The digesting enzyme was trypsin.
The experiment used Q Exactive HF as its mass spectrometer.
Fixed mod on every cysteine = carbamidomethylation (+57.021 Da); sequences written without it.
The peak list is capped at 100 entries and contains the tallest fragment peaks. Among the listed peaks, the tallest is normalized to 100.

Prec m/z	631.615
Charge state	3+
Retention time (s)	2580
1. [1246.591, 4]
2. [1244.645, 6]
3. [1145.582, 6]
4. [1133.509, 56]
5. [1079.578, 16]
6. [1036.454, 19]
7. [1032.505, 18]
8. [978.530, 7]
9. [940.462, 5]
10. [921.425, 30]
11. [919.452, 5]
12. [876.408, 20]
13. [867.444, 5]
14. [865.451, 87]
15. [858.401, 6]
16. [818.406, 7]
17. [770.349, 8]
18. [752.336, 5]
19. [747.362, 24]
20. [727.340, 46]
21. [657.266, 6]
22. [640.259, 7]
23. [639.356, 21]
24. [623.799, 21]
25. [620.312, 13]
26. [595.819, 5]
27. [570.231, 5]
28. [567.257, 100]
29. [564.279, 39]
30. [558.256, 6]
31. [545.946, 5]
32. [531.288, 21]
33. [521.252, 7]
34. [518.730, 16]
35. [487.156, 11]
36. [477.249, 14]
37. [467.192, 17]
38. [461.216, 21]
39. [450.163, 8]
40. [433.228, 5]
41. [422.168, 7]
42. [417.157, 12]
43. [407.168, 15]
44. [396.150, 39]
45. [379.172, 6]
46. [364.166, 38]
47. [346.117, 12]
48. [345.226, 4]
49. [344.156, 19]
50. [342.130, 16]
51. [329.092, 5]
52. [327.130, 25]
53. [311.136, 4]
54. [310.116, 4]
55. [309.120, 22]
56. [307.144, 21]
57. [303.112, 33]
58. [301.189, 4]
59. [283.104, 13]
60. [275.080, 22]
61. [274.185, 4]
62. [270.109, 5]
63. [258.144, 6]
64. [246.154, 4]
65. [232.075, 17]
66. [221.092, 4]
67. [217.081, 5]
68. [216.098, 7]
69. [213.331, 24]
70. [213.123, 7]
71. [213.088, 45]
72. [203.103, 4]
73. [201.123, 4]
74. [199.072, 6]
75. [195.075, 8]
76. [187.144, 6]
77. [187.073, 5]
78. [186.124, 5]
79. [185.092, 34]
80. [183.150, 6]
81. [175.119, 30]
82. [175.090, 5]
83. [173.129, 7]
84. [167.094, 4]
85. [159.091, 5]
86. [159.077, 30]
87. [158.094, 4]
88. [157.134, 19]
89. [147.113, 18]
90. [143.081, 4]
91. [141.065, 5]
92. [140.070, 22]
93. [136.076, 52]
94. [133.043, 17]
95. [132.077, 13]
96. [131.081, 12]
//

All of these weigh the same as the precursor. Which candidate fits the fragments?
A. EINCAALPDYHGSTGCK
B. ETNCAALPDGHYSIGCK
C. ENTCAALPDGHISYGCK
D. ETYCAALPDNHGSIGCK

Answer: B
How many b and y ions does each candidate match? 3 for A, 14 for B, 12 for C and 5 for D.

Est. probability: 0.99
Labelled peaks: 133.043 [Imm-C(cam)], 136.076 [Imm-Y], 147.113 [y1], 203.103 [a2], 213.088 [b2-18], 258.144 [internal SIG], 270.109 [internal PDG], 303.112 [internal CAA], 307.144 [y2], 310.116 [internal DGH], 327.130 [b3-18], 346.117 [internal NCA], 364.166 [y3], 407.168 [internal PDGH], 417.157 [internal NCAA], 461.216 [y8^2], 477.249 [y4], 518.730 [y9^2], 558.256 [y10-18^2], 564.279 [y5], 567.257 [y10^2], 570.231 [internal PDGHY], 623.799 [y11^2], 657.266 [internal PDGHYS], 727.340 [y6], 921.425 [y8], 1036.454 [y9], 1133.509 [y10], 1246.591 [y11]